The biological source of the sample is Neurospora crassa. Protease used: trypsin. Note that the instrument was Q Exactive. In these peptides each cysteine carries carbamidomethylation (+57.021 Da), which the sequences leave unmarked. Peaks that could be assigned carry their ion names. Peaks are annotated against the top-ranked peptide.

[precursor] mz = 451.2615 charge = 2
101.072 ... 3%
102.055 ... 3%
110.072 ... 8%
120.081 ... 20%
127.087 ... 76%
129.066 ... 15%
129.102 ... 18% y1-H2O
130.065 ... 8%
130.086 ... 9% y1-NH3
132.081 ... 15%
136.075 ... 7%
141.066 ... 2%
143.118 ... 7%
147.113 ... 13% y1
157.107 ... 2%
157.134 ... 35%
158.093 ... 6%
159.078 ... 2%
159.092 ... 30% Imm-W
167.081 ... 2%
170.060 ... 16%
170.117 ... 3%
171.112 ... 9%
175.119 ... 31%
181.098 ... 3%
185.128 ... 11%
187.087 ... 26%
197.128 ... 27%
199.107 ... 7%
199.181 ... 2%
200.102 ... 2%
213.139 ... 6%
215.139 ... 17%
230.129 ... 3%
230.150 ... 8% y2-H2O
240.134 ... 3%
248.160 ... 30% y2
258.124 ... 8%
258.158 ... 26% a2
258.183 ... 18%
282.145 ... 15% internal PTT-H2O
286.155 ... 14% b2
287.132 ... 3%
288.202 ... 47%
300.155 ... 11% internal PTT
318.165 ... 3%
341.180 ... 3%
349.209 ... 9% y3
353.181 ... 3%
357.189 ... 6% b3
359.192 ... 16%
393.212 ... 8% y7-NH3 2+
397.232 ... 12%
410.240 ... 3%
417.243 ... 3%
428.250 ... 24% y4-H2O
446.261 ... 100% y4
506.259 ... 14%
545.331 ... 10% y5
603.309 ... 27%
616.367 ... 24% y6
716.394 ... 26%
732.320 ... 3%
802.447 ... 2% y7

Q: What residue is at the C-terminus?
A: That is lysine (K).

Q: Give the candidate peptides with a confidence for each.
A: VWAVPTTK
Match probability: 99%
Lower-ranked matches: none in contention

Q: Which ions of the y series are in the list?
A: y1, y2, y3, y4, y5, y6 and y7.

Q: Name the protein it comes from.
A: UDP-galactopyranose mutase (NCU01824, Q1K582), residues 164 to 171.

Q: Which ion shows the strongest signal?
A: The m/z 446.261 peak is y4, meaning the last 4 residues (PTTK), charge 1+.